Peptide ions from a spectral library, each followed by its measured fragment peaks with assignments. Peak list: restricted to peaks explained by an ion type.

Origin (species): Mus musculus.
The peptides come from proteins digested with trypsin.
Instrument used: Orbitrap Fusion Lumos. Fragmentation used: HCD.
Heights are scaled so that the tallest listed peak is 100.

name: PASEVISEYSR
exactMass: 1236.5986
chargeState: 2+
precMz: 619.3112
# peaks
1069.5153   100 <y9>
754.3711   59 <y6>
1140.5532   55 <y10>
641.2883   50 <y5>
141.1023   46 <a2>
169.0972   46 <b2>
853.4406   40 <y7>
385.1724   29 <b4>
175.1191   22 <y1>
982.4844   18 <y8>
256.1292   17 <b3>
136.0758   17 <Imm-Y>
484.2398   15 <b5>
610.2965   12 <parent-H2O^2+>
367.1610   11 <b4-H2O>
425.2145   9 <y3>
245.1271   8 <y2-NH3>
ID confidence: 90%

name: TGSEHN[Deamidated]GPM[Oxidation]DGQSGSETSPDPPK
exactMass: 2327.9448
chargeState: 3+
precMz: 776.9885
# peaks
341.2180   100 <y3>
1101.5083   40 <y11>
1014.4730   28 <y10>
129.1023   24 <y1-H2O>
741.3764   21 <y7>
957.4540   17 <y9>
928.3478   15 <b9>
640.3306   13 <y6>
1100.3965   13 <b11>
244.1655   13 <y2>
627.2360   12 <b6>
870.4220   12 <y8>
684.2581   11 <b7>
1043.3765   10 <b10>
286.1400   8 <TSP internal>
1228.4508   8 <b12>
553.2975   8 <y5>
522.1900   8 <b10^2+>
512.2098   7 <b5>
615.2330   7 <b12^2+ 13C>
614.7283   7 <b12^2+>
1083.4933   7 <y11-H2O>
147.1127   6 <y1>
455.6721   6 <b9-H2O^2+>
ID confidence: 95%

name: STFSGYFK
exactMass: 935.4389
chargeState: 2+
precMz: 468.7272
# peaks
748.3658   100 <y6>
120.0809   97 <Imm-F>
601.2984   67 <y5>
129.1023   49 <y1-H2O>
161.0921   48 <a2>
136.0757   44 <Imm-Y>
294.1811   38 <y2>
189.0871   34 <b2>
147.1128   29 <y1>
514.2655   23 <y4>
130.0863   18 <y1-NH3>
308.1242   18 <SGY internal>
455.1932   10 <FSGY internal>
171.0768   9 <b2-H2O>
730.3549   9 <y6-H2O>
ID confidence: 99%

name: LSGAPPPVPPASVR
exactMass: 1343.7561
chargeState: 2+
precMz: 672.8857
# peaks
508.7977   100 <y10^2+>
460.2713   91 <y9^2+>
1016.5881   67 <y10>
822.4825   56 <y8>
919.5353   55 <y9>
626.3618   43 <y6>
240.1342   17 <b3-H2O>
258.1447   13 <b3>
301.1871   11 <a4>
195.1128   11 <PP internal>
391.2338   10 <PPPV internal>
329.1817   8 <b4>
175.1190   7 <y1>
201.1236   6 <b2>
398.2408   5 <a5>
294.1816   5 <PPV internal>
167.1182   5 <PP-CO internal>
411.7456   5 <y8^2+>
197.1284   5 <PV internal>
725.4295   5 <y7>
216.0983   4 <SGA internal>
169.1334   4 <PV-CO internal>
426.2350   4 <b5>
529.3104   3 <y5>
355.1975   3 <PASV internal>
313.1506   3 <SGAP internal>
609.3333   3 <y6-NH3>
1144.6510   3 <y12>
902.5050   3 <y9-NH3>
173.1286   2 <a2>
183.1129   2 <b2-H2O>
ID confidence: 99%

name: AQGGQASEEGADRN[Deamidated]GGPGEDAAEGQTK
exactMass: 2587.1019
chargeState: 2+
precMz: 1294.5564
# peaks
1372.5697   100 <b14>
1216.5448   85 <y13>
1285.5558   50 <parent-H2O^2+>
433.2403   42 <y4>
704.3585   40 <y7>
1195.0057   36 <y25^2+>
1487.6655   27 <y15>
1884.7415   23 <b20>
633.3203   15 <y6>
1486.6150   14 <b16>
819.3843   14 <y8>
1102.5059   14 <y11>
1769.7319   13 <b19>
562.2810   13 <y5>
1257.5498   12 <b13>
1730.7661   12 <y18>
248.1606   10 <y2>
1955.7870   10 <b21>
1331.5582   9 <y14>
1159.5145   9 <y12>
1859.7864   8 <y19>
858.3600   8 <b9>
1101.4371   7 <b12>
425.1792   7 <b5-NH3>
1129.4789   7 <y23-NH3^2+>
1166.4933   7 <y24^2+>
1429.5841   7 <b15>
978.4031   7 <b21^2+>
1073.9535   6 <y22^2+>
200.1037   5 <b2>
230.1504   5 <y2-H2O>
ID confidence: 99%

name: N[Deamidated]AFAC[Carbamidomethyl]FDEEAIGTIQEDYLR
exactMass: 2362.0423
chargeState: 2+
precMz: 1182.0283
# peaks
1094.5476   100 <y9>
1207.6313   36 <y10>
1278.6700   30 <y11>
120.0809   26 <Imm-F>
1799.8448   19 <y15 13C>
1407.7107   18 <y12>
451.2666   18 <y3>
1651.7800   18 <y14>
823.3937   17 <y6>
175.1189   17 <y1>
1537.7599   15 <y13 13C>
136.0757   13 <Imm-Y>
936.4789   12 <y7>
1037.5254   12 <y8>
1959.8781   12 <y16 13C>
1536.7606   11 <y13>
1798.8511   11 <y15>
423.1334   10 <C[Carbamidomethyl]FD internal>
405.1773   10 <b4>
334.1397   10 <b3>
379.1438   9 <FAC[Carbamidomethyl] internal>
566.2923   8 <y4>
1156.4266   7 <b10>
565.2051   7 <b5>
1077.5280   6 <y9-NH3>
1958.8679   6 <y16>
695.3334   6 <y5>
1085.3884   5 <b9>
1519.7345   5 <y13-NH3>
1076.5309   5 <y9-H2O>
494.1701   5 <AC[Carbamidomethyl]FD internal>
ID confidence: 85%